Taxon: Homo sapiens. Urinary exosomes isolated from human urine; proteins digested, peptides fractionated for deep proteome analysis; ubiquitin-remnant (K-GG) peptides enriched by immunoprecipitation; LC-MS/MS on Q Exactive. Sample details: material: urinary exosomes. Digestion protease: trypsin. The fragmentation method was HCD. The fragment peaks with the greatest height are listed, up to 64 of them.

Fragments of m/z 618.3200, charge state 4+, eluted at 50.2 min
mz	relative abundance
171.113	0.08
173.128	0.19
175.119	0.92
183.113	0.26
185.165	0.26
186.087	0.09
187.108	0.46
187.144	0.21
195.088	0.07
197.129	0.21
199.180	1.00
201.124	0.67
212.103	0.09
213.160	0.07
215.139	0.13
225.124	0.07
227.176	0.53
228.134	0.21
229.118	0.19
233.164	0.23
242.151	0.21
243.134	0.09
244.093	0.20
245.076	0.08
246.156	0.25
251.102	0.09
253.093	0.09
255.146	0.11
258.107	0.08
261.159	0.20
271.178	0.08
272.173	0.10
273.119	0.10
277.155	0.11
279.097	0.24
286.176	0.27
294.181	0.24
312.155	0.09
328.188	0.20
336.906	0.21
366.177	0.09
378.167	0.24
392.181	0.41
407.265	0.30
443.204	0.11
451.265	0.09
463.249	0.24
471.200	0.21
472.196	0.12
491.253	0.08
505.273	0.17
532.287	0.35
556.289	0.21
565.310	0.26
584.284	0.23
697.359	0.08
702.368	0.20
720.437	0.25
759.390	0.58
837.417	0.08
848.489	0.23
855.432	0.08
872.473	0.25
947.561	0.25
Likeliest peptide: AFDHILSAIEDISGQIGHNYLR via the M+1 peak
Posterior probability: 90%
Alternatives: nothing close
Intensity explained: 26% | Backbone bonds with an ion: 10 of 21 | Organism: Homo sapiens | Neutral mass: 2469.251 Da (M+1 peak)
Peak annotations:
| m/z | ion |
|---|---|
| 175.119 | y1 |
| 271.178 | y2-17 |
| 273.119 | int. SGQ |
| 366.177 | int. DHI |
| 443.204 | a4 |
| 451.265 | y3 |
| 471.200 | b4 |
| 472.196 | int. GHNY |
| 556.289 | a5 |
| 565.310 | y4 |
| 584.284 | b5 |
| 697.359 | b6 |
| 702.368 | y5 |
| 759.390 | y6 |
| 837.417 | b8-18 |
| 855.432 | b8 |
| 872.473 | y7 |